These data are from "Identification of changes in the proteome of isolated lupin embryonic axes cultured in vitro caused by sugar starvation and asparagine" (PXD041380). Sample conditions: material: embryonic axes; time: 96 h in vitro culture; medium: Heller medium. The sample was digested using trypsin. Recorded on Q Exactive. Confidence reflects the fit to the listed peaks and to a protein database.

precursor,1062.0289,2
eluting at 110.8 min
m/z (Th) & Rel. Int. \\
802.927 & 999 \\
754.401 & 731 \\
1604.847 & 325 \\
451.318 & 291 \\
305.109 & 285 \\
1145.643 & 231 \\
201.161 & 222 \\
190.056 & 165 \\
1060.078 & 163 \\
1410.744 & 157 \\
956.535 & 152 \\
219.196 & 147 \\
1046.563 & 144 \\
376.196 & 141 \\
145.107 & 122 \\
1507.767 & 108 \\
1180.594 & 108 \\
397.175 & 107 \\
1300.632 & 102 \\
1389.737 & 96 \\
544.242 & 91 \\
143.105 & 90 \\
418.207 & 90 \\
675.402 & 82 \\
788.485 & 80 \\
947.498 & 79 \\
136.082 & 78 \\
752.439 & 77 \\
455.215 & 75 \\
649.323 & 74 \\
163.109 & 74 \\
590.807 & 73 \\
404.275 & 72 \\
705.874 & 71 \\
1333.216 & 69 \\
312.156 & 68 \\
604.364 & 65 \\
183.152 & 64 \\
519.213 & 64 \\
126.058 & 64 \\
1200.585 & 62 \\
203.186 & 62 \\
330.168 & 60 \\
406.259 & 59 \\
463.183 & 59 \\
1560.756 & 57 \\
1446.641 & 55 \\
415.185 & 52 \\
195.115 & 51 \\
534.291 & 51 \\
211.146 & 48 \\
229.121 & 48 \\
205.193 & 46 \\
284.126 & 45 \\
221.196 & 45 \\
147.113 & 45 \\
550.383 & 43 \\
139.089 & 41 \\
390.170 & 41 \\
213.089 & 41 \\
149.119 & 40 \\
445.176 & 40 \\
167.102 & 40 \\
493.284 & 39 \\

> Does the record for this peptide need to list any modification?
Yes, record acetylation on the N-terminus, oxidation on M1 and an iTRAQ 8-plex tag on K16.

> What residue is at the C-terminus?
That is lysine (K).

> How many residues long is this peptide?
16 residues in total.

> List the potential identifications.
#1 (ac)-M(ox)DLTPPPIEDGFTAEK(itraq8) 0.99

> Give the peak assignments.
451.318 y1, 752.439 y4, 956.535 y6, 1410.744 y10, 705.874 y10²⁺, 754.401 y11²⁺, 1604.847 y12, 802.927 y12²⁺, 190.056 b1, 519.213 b4, 455.215 b4-CH4SO, 649.323 b6-CH4SO, 390.170 a3, 211.146 internal PI, 312.156 internal DLT-H2O, 330.168 internal DLT, 415.185 internal IEDG, 534.291 internal PPPIE

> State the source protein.
Inosine-5'-monophosphate dehydrogenase (Lalb_Chr01g0015541, A0A6A4R3R1, Lupinus albus), residues 1 to 16; the same sequence is also encoded elsewhere (other genes: 1).

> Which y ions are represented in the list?
y1, y4, y6, y10, y11 and y12.

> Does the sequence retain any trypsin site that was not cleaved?
Missed sites: 0.

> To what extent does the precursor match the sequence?
Expected m/z 1062.0296; deviation -0.7 ppm.